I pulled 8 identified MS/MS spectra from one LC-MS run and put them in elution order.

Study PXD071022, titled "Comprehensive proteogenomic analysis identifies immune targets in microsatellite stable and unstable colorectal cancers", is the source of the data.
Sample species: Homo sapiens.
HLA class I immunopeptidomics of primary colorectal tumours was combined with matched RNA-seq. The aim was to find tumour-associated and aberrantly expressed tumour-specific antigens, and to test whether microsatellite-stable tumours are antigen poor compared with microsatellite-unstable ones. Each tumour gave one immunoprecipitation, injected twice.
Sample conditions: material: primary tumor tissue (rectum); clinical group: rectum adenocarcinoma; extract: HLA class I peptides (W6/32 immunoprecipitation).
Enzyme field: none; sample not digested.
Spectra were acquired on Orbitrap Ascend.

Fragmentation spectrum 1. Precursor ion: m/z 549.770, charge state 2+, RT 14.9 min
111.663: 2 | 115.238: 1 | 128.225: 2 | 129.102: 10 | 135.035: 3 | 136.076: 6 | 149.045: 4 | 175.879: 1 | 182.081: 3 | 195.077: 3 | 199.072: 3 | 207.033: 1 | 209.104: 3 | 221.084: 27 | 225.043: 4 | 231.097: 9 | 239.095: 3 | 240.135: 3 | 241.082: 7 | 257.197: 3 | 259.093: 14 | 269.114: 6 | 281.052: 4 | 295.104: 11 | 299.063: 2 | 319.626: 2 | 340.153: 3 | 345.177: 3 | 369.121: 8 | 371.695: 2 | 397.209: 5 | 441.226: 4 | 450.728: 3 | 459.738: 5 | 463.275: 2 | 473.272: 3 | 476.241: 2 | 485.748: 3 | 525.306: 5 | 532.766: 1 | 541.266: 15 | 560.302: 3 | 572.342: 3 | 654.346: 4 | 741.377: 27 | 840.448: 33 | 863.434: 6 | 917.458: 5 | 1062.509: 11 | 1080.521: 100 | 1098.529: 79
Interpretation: EEVSEKKSY
Assignment confidence: near certain
Competing matches: n/a
Elemental formula: C47H75N11O19
Backbone bonds with an ion: 7 of 8
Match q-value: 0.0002
Peak annotations:
111.663: 2 = none | 115.238: 1 = none | 128.225: 2 = none | 129.102: 10 = none | 135.035: 3 = none | 136.076: 6 = imm. Y | 149.045: 4 = none | 175.879: 1 = none | 182.081: 3 = y1 | 195.077: 3 = none | 199.072: 3 = none | 207.033: 1 = none | 209.104: 3 = none | 221.084: 27 = none | 225.043: 4 = none | 231.097: 9 = a2 | 239.095: 3 = none | 240.135: 3 = none | 241.082: 7 = b2-H2O | 257.197: 3 = none | 259.093: 14 = b2 | 269.114: 6 = y2 | 281.052: 4 = none | 295.104: 11 = none | 299.063: 2 = none | 319.626: 2 = none | 340.153: 3 = b3-H2O | 345.177: 3 = int. SEK | 369.121: 8 = none | 371.695: 2 = none | 397.209: 5 = y3 | 441.226: 4 = none | 450.728: 3 = none | 459.738: 5 = none | 463.275: 2 = none | 473.272: 3 = int. SEKK | 476.241: 2 = y8-H2O 2+ | 485.748: 3 = none | 525.306: 5 = y4 | 532.766: 1 = none | 541.266: 15 = none | 560.302: 3 = none | 572.342: 3 = none | 654.346: 4 = y5 | 741.377: 27 = y6 | 840.448: 33 = y7 | 863.434: 6 = none | 917.458: 5 = b8 | 1062.509: 11 = none | 1080.521: 100 = none | 1098.529: 79 = prec

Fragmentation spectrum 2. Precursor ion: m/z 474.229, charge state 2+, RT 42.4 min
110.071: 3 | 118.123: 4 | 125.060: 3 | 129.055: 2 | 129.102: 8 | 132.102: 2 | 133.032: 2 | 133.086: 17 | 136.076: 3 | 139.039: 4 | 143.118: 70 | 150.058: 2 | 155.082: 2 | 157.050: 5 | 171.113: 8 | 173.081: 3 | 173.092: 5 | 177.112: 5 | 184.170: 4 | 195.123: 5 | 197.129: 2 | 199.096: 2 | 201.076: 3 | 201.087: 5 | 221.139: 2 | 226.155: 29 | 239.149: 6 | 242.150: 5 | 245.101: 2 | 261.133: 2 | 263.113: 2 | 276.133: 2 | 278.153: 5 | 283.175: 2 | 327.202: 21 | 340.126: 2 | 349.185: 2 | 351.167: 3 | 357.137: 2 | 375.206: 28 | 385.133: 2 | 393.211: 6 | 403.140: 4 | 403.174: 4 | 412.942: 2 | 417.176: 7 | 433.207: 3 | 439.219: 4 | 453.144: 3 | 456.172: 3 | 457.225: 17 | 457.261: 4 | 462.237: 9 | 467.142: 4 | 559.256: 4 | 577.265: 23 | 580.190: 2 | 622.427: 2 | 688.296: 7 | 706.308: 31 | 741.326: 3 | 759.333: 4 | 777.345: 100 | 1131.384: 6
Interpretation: GLAEDSPKM
Assignment confidence: near certain
Competing matches: n/a
Elemental formula: C39H66N10O15S
Backbone bonds with an ion: 7 of 8
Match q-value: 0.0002
Peak annotations:
110.071: 3 = none | 118.123: 4 = none | 125.060: 3 = none | 129.055: 2 = none | 129.102: 8 = none | 132.102: 2 = none | 133.032: 2 = none | 133.086: 17 = none | 136.076: 3 = none | 139.039: 4 = none | 143.118: 70 = a2 | 150.058: 2 = y1 | 155.082: 2 = none | 157.050: 5 = none | 171.113: 8 = b2 | 173.081: 3 = none | 173.092: 5 = int. AE-CO | 177.112: 5 = none | 184.170: 4 = none | 195.123: 5 = none | 197.129: 2 = none | 199.096: 2 = none | 201.076: 3 = none | 201.087: 5 = int. AE | 221.139: 2 = none | 226.155: 29 = int. PK | 239.149: 6 = none | 242.150: 5 = b3 | 245.101: 2 = none | 261.133: 2 = none | 263.113: 2 = none | 276.133: 2 = none | 278.153: 5 = y2 | 283.175: 2 = none | 327.202: 21 = none | 340.126: 2 = none | 349.185: 2 = none | 351.167: 3 = none | 357.137: 2 = none | 375.206: 28 = y3 | 385.133: 2 = none | 393.211: 6 = none | 403.140: 4 = none | 403.174: 4 = none | 412.942: 2 = none | 417.176: 7 = none | 433.207: 3 = none | 439.219: 4 = none | 453.144: 3 = none | 456.172: 3 = none | 457.225: 17 = none | 457.261: 4 = none | 462.237: 9 = y4 | 467.142: 4 = none | 559.256: 4 = y5-H2O | 577.265: 23 = y5 | 580.190: 2 = none | 622.427: 2 = none | 688.296: 7 = y6-H2O | 706.308: 31 = y6 | 741.326: 3 = none | 759.333: 4 = y7-H2O | 777.345: 100 = y7 | 1131.384: 6 = none

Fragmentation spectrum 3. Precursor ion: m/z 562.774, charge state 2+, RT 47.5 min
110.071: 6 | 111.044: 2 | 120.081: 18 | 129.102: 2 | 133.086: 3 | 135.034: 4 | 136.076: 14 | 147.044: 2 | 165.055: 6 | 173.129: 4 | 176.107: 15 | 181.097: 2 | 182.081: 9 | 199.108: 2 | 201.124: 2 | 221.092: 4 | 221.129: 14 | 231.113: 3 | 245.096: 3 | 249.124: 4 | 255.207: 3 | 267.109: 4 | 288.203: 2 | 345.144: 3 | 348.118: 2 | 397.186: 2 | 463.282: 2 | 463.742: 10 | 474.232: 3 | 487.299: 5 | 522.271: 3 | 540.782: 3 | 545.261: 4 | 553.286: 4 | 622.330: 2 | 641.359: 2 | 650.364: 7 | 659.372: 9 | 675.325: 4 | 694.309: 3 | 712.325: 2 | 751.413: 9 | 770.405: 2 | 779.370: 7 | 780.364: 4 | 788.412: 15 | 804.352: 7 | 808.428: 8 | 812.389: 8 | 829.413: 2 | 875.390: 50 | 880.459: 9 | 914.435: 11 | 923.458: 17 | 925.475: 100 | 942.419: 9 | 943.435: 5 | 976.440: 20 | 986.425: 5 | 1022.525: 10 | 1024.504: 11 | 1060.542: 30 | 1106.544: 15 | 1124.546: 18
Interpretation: M[Oxidation]PETYQARL
Assignment confidence: very likely
Competing matches: n/a
Elemental formula: C48H77N13O16S
Backbone bonds with an ion: 5 of 8
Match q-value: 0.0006
Peak annotations:
110.071: 6 = none | 111.044: 2 = none | 120.081: 18 = none | 129.102: 2 = none | 133.086: 3 = none | 135.034: 4 = none | 136.076: 14 = imm. Y | 147.044: 2 = none | 165.055: 6 = none | 173.129: 4 = none | 176.107: 15 = none | 181.097: 2 = b2-CH4SO | 182.081: 9 = none | 199.108: 2 = none | 201.124: 2 = none | 221.092: 4 = none | 221.129: 14 = none | 231.113: 3 = none | 245.096: 3 = b2 | 249.124: 4 = none | 255.207: 3 = none | 267.109: 4 = none | 288.203: 2 = y2 | 345.144: 3 = none | 348.118: 2 = none | 397.186: 2 = none | 463.282: 2 = none | 463.742: 10 = none | 474.232: 3 = none | 487.299: 5 = y4 | 522.271: 3 = none | 540.782: 3 = none | 545.261: 4 = none | 553.286: 4 = none | 622.330: 2 = none | 641.359: 2 = none | 650.364: 7 = y5 | 659.372: 9 = none | 675.325: 4 = none | 694.309: 3 = none | 712.325: 2 = none | 751.413: 9 = y6 | 770.405: 2 = none | 779.370: 7 = none | 780.364: 4 = none | 788.412: 15 = none | 804.352: 7 = none | 808.428: 8 = none | 812.389: 8 = none | 829.413: 2 = none | 875.390: 50 = none | 880.459: 9 = y7 | 914.435: 11 = none | 923.458: 17 = none | 925.475: 100 = none | 942.419: 9 = none | 943.435: 5 = none | 976.440: 20 = none | 986.425: 5 = none | 1022.525: 10 = none | 1024.504: 11 = none | 1060.542: 30 = none | 1106.544: 15 = none | 1124.546: 18 = prec
Probable second peptide in the scan: FTAERSSYY/2 at m/z 562.26, with 182.081 -> y1 | 249.124 -> b2 | 345.144 -> y2 | 779.370 -> b7 | 804.352 -> y6 | 875.390 -> y7 | 976.440 -> y8

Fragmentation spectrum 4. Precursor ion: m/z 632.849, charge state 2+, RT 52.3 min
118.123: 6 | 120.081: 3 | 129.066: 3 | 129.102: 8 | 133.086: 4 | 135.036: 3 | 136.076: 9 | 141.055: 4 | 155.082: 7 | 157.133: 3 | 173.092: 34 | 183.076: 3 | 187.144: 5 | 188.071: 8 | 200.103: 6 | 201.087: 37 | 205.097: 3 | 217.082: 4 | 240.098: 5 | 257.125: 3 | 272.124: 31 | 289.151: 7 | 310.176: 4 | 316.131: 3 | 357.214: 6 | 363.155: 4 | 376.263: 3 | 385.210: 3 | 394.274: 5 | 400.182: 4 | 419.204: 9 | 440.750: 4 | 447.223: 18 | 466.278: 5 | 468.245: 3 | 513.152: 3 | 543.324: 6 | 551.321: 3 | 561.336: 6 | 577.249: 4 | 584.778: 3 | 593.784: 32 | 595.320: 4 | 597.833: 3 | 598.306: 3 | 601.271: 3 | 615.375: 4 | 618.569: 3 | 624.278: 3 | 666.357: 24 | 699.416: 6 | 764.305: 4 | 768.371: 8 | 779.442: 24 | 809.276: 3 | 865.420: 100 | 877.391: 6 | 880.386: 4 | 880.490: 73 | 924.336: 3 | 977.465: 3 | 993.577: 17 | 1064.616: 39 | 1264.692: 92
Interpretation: AEAITLAERKY
Assignment confidence: near certain
Competing matches: n/a
Elemental formula: C56H93N15O18
Backbone bonds with an ion: 8 of 10
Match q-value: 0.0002
Peak annotations:
118.123: 6 = none | 120.081: 3 = none | 129.066: 3 = none | 129.102: 8 = none | 133.086: 4 = none | 135.036: 3 = none | 136.076: 9 = imm. Y | 141.055: 4 = none | 155.082: 7 = none | 157.133: 3 = none | 173.092: 34 = a2 | 183.076: 3 = b2-H2O | 187.144: 5 = none | 188.071: 8 = none | 200.103: 6 = none | 201.087: 37 = b2 | 205.097: 3 = none | 217.082: 4 = none | 240.098: 5 = none | 257.125: 3 = none | 272.124: 31 = b3 | 289.151: 7 = none | 310.176: 4 = y2 | 316.131: 3 = none | 357.214: 6 = a4 | 363.155: 4 = none | 376.263: 3 = none | 385.210: 3 = b4 | 394.274: 5 = none | 400.182: 4 = none | 419.204: 9 = none | 440.750: 4 = y7 2+ | 447.223: 18 = none | 466.278: 5 = y3 | 468.245: 3 = b5-H2O | 513.152: 3 = none | 543.324: 6 = none | 551.321: 3 = none | 561.336: 6 = none | 577.249: 4 = none | 584.778: 3 = none | 593.784: 32 = none | 595.320: 4 = y4 | 597.833: 3 = none | 598.306: 3 = none | 601.271: 3 = none | 615.375: 4 = none | 618.569: 3 = none | 624.278: 3 = none | 666.357: 24 = y5 | 699.416: 6 = none | 764.305: 4 = none | 768.371: 8 = none | 779.442: 24 = y6 | 809.276: 3 = none | 865.420: 100 = none | 877.391: 6 = none | 880.386: 4 = none | 880.490: 73 = y7 | 924.336: 3 = none | 977.465: 3 = none | 993.577: 17 = y8 | 1064.616: 39 = y9 | 1264.692: 92 = prec

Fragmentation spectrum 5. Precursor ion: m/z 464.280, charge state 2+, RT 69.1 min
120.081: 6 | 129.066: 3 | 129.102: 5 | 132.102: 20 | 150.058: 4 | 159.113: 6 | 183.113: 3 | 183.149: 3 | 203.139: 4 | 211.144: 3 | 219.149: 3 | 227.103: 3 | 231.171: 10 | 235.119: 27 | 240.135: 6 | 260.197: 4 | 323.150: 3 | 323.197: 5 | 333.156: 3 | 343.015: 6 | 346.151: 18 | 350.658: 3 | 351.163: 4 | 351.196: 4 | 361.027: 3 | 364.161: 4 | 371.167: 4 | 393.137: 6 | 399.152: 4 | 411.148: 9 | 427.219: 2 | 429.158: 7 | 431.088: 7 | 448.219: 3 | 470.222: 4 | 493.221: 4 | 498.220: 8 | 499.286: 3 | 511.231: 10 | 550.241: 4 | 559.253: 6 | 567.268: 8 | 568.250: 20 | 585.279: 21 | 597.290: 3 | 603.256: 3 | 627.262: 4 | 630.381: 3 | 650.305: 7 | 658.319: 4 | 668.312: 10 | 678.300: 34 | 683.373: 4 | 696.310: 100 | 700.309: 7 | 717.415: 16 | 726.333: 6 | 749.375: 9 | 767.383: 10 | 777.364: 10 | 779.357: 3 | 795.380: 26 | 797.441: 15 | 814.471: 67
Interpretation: LPSLEQKL
Assignment confidence: near certain
Competing matches: n/a
Elemental formula: C42H74N10O13
Backbone bonds with an ion: 5 of 7
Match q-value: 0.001
Peak annotations:
120.081: 6 = none | 129.066: 3 = none | 129.102: 5 = none | 132.102: 20 = y1 | 150.058: 4 = none | 159.113: 6 = none | 183.113: 3 = none | 183.149: 3 = a2 | 203.139: 4 = none | 211.144: 3 = b2 | 219.149: 3 = none | 227.103: 3 = none | 231.171: 10 = none | 235.119: 27 = none | 240.135: 6 = none | 260.197: 4 = y2 | 323.150: 3 = none | 323.197: 5 = none | 333.156: 3 = none | 343.015: 6 = none | 346.151: 18 = none | 350.658: 3 = none | 351.163: 4 = none | 351.196: 4 = none | 361.027: 3 = none | 364.161: 4 = none | 371.167: 4 = none | 393.137: 6 = none | 399.152: 4 = none | 411.148: 9 = none | 427.219: 2 = int. PSLE | 429.158: 7 = none | 431.088: 7 = none | 448.219: 3 = none | 470.222: 4 = none | 493.221: 4 = none | 498.220: 8 = none | 499.286: 3 = y4-H2O | 511.231: 10 = none | 550.241: 4 = none | 559.253: 6 = none | 567.268: 8 = none | 568.250: 20 = none | 585.279: 21 = none | 597.290: 3 = none | 603.256: 3 = none | 627.262: 4 = none | 630.381: 3 = y5 | 650.305: 7 = none | 658.319: 4 = none | 668.312: 10 = none | 678.300: 34 = none | 683.373: 4 = int. PSLEQK | 696.310: 100 = none | 700.309: 7 = none | 717.415: 16 = y6 | 726.333: 6 = none | 749.375: 9 = none | 767.383: 10 = none | 777.364: 10 = none | 779.357: 3 = none | 795.380: 26 = none | 797.441: 15 = y7-NH3 | 814.471: 67 = y7

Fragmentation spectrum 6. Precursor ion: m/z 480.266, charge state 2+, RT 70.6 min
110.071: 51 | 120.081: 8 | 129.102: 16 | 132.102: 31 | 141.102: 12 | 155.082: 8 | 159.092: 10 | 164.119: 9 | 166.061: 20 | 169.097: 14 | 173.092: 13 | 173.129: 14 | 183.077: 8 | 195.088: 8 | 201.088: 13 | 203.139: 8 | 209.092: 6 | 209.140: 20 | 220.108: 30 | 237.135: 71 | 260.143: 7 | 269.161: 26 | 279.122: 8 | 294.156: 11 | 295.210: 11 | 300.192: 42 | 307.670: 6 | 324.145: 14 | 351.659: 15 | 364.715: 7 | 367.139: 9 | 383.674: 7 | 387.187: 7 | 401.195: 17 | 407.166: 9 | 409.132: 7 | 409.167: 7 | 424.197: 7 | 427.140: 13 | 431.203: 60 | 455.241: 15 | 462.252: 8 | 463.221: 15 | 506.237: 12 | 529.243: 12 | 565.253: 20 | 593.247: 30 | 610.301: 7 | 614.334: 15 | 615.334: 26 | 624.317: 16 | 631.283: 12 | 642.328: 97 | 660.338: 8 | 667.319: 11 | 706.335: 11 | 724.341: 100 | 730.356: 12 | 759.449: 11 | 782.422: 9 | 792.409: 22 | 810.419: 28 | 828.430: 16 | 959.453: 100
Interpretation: EAMKSLPAL
Assignment confidence: very likely
Competing matches: n/a
Elemental formula: C42H74N10O13S
Backbone bonds with an ion: 4 of 8
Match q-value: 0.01
Peak annotations:
110.071: 51 = none | 120.081: 8 = none | 129.102: 16 = none | 132.102: 31 = y1 | 141.102: 12 = none | 155.082: 8 = none | 159.092: 10 = none | 164.119: 9 = none | 166.061: 20 = none | 169.097: 14 = none | 173.092: 13 = a2 | 173.129: 14 = none | 183.077: 8 = b2-H2O | 195.088: 8 = none | 201.088: 13 = b2 | 203.139: 8 = y2 | 209.092: 6 = none | 209.140: 20 = none | 220.108: 30 = none | 237.135: 71 = none | 260.143: 7 = none | 269.161: 26 = none | 279.122: 8 = none | 294.156: 11 = none | 295.210: 11 = none | 300.192: 42 = y3 | 307.670: 6 = none | 324.145: 14 = none | 351.659: 15 = none | 364.715: 7 = none | 367.139: 9 = none | 383.674: 7 = none | 387.187: 7 = none | 401.195: 17 = none | 407.166: 9 = none | 409.132: 7 = none | 409.167: 7 = none | 424.197: 7 = none | 427.140: 13 = none | 431.203: 60 = none | 455.241: 15 = none | 462.252: 8 = none | 463.221: 15 = none | 506.237: 12 = none | 529.243: 12 = b5-H2O | 565.253: 20 = none | 593.247: 30 = none | 610.301: 7 = none | 614.334: 15 = none | 615.334: 26 = none | 624.317: 16 = none | 631.283: 12 = none | 642.328: 97 = b6-H2O | 660.338: 8 = b6 | 667.319: 11 = none | 706.335: 11 = none | 724.341: 100 = none | 730.356: 12 = none | 759.449: 11 = y7 | 782.422: 9 = none | 792.409: 22 = none | 810.419: 28 = b8-H2O | 828.430: 16 = b8 | 959.453: 100 = none

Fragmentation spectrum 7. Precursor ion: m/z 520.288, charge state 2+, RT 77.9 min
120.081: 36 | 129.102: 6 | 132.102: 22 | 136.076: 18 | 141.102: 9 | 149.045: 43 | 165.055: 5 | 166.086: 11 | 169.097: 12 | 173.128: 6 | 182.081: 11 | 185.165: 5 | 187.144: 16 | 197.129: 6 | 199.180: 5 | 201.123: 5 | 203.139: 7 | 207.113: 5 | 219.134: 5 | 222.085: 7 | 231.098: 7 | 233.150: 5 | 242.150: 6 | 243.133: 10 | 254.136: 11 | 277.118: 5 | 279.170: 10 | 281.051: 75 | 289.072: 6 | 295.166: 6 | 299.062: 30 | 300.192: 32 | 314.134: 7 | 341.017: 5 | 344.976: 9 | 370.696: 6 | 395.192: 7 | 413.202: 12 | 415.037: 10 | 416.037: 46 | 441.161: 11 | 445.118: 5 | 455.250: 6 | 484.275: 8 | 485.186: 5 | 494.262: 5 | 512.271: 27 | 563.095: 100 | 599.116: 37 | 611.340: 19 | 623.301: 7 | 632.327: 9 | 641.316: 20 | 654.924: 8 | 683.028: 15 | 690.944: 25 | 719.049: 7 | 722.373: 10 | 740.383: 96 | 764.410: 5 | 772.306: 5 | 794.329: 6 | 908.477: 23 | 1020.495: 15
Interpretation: VPDTVVEPAL
Assignment confidence: near certain
Competing matches: n/a
Elemental formula: C47H78N10O16
Backbone bonds with an ion: 7 of 9
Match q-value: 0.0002
Peak annotations:
120.081: 36 = none | 129.102: 6 = none | 132.102: 22 = y1 | 136.076: 18 = none | 141.102: 9 = none | 149.045: 43 = none | 165.055: 5 = none | 166.086: 11 = none | 169.097: 12 = none | 173.128: 6 = none | 182.081: 11 = none | 185.165: 5 = none | 187.144: 16 = none | 197.129: 6 = b2 | 199.180: 5 = none | 201.123: 5 = none | 203.139: 7 = y2 | 207.113: 5 = none | 219.134: 5 = none | 222.085: 7 = none | 231.098: 7 = none | 233.150: 5 = none | 242.150: 6 = none | 243.133: 10 = none | 254.136: 11 = none | 277.118: 5 = none | 279.170: 10 = none | 281.051: 75 = none | 289.072: 6 = none | 295.166: 6 = none | 299.062: 30 = none | 300.192: 32 = y3 | 314.134: 7 = int. PDT | 341.017: 5 = none | 344.976: 9 = none | 370.696: 6 = none | 395.192: 7 = b4-H2O | 413.202: 12 = b4 | 415.037: 10 = none | 416.037: 46 = none | 441.161: 11 = none | 445.118: 5 = none | 455.250: 6 = none | 484.275: 8 = a5 | 485.186: 5 = none | 494.262: 5 = b5-H2O | 512.271: 27 = b5 | 563.095: 100 = none | 599.116: 37 = none | 611.340: 19 = b6 | 623.301: 7 = none | 632.327: 9 = none | 641.316: 20 = int. PDTVVE | 654.924: 8 = none | 683.028: 15 = none | 690.944: 25 = none | 719.049: 7 = none | 722.373: 10 = b7-H2O | 740.383: 96 = b7 | 764.410: 5 = none | 772.306: 5 = none | 794.329: 6 = none | 908.477: 23 = b9 | 1020.495: 15 = none

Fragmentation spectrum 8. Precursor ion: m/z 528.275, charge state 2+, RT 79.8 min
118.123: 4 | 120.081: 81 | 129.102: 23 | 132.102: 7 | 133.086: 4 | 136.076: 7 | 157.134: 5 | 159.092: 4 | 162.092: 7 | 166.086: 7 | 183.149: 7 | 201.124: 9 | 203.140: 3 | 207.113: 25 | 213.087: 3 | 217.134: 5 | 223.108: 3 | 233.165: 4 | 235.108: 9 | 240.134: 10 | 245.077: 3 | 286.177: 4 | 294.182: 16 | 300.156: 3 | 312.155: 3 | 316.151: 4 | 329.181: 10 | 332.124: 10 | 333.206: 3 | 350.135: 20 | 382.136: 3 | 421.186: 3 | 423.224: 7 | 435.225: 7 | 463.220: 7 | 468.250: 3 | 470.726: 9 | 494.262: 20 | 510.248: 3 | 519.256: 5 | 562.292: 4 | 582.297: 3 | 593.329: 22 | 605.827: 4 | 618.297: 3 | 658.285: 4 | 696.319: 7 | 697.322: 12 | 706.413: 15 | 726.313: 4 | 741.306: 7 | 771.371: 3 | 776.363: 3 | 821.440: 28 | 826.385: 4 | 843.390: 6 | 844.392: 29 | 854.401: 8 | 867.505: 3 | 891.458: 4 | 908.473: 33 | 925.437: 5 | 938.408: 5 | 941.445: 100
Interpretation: FSDLVAEKF
Assignment confidence: near certain
Competing matches: n/a
Elemental formula: C50H74N10O15
Backbone bonds with an ion: 8 of 8
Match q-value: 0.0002
Peak annotations:
118.123: 4 = none | 120.081: 81 = imm. F | 129.102: 23 = none | 132.102: 7 = none | 133.086: 4 = none | 136.076: 7 = none | 157.134: 5 = none | 159.092: 4 = none | 162.092: 7 = none | 166.086: 7 = y1 | 183.149: 7 = none | 201.124: 9 = none | 203.140: 3 = none | 207.113: 25 = a2 | 213.087: 3 = none | 217.134: 5 = none | 223.108: 3 = none | 233.165: 4 = none | 235.108: 9 = b2 | 240.134: 10 = none | 245.077: 3 = none | 286.177: 4 = none | 294.182: 16 = y2 | 300.156: 3 = int. VAE | 312.155: 3 = none | 316.151: 4 = int. SDL | 329.181: 10 = int. AEK | 332.124: 10 = b3-H2O | 333.206: 3 = none | 350.135: 20 = b3 | 382.136: 3 = none | 421.186: 3 = none | 423.224: 7 = y3 | 435.225: 7 = a4 | 463.220: 7 = b4 | 468.250: 3 = none | 470.726: 9 = none | 494.262: 20 = y4 | 510.248: 3 = none | 519.256: 5 = none | 562.292: 4 = b5 | 582.297: 3 = none | 593.329: 22 = y5 | 605.827: 4 = none | 618.297: 3 = none | 658.285: 4 = none | 696.319: 7 = none | 697.322: 12 = none | 706.413: 15 = y6 | 726.313: 4 = none | 741.306: 7 = none | 771.371: 3 = none | 776.363: 3 = none | 821.440: 28 = y7 | 826.385: 4 = none | 843.390: 6 = none | 844.392: 29 = none | 854.401: 8 = none | 867.505: 3 = none | 891.458: 4 = none | 908.473: 33 = y8 | 925.437: 5 = none | 938.408: 5 = none | 941.445: 100 = none